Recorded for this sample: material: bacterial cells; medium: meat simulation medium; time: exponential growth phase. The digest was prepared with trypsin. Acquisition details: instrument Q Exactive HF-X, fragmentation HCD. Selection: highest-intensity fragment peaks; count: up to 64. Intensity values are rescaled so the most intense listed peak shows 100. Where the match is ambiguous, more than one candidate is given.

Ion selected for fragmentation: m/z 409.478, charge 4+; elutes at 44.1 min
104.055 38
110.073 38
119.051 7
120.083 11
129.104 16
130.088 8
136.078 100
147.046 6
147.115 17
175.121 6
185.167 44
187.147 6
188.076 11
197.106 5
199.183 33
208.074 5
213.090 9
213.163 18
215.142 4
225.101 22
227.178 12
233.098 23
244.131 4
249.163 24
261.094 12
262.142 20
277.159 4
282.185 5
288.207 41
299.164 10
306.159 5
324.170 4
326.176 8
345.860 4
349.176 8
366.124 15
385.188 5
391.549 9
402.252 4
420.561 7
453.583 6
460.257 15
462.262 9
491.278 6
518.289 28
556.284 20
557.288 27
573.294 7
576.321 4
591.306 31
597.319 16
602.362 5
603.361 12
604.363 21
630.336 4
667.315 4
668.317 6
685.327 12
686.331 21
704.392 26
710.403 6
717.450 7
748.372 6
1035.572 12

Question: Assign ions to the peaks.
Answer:
m/z 175.12: y1+ +R
m/z 288.21: y2+ +L
m/z 460.26: y4+ +GD
m/z 597.32: y5+ +H
m/z 299.16: y5++
m/z 710.40: y6+ +L
m/z 1035.57: y9+ +PDI
m/z 518.29: y9++
m/z 345.86: y9+++
m/z 391.55: y10+++ +H
m/z 630.34: y11++ +S
m/z 420.56: y11+++
m/z 453.58: y12+++ +V
m/z 491.28: y13+++ +L
m/z 277.16: b2+ +YL
m/z 249.16: a2+
m/z 306.16: internal VSH-H2O
m/z 324.17: internal VSH
m/z 326.18: internal PDI
m/z 576.32: internal PDILH
m/z 110.07: immonium H
m/z 136.08: immonium Y

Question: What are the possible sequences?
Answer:
  YLVSHPDILHGDLR, 99%

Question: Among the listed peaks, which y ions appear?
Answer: y1, y2, y4, y5, y6, y9, y10, y11, y12 and y13.

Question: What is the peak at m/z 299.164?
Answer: At m/z 299.164 the ion is y5++, which denotes the last 5 residues (HGDLR), charge 2+.